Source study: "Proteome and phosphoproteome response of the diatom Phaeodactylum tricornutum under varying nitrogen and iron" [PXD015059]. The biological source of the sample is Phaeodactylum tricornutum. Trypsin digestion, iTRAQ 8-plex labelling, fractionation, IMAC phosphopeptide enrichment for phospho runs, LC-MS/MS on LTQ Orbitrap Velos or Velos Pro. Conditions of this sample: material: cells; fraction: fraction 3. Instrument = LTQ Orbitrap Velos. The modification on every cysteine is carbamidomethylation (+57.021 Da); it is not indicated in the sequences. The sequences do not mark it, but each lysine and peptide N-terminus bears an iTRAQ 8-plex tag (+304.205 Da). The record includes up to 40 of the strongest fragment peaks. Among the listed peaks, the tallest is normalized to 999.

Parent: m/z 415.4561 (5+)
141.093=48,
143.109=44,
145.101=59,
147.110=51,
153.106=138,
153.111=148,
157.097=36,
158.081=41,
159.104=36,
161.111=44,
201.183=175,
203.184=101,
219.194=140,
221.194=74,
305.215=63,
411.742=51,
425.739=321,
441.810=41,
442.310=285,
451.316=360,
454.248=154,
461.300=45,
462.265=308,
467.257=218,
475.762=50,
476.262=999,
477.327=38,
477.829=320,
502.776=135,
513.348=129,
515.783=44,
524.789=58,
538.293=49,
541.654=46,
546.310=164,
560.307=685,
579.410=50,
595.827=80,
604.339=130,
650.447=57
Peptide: YRPETPAAKK, almost certain
Precursor mass error: -3.3 ppm
Explained intensity: 60%
Observed mass: 2072.244 Da
Stretches of unproven order: Y1-E4
Peak annotations: cleaved tag at 305.22 | b4^2 at 425.74 | y2^2 at 442.31 | y1 at 451.32 | b5-H2O^2 at 467.26 | b5^2 at 476.26 | y3^2 at 477.83 | y4^2 at 513.35 | b6-H2O^2 at 515.78 | b6^2 at 524.79 | b9^3 at 541.65 | b7^2 at 560.31 | b8^2 at 595.83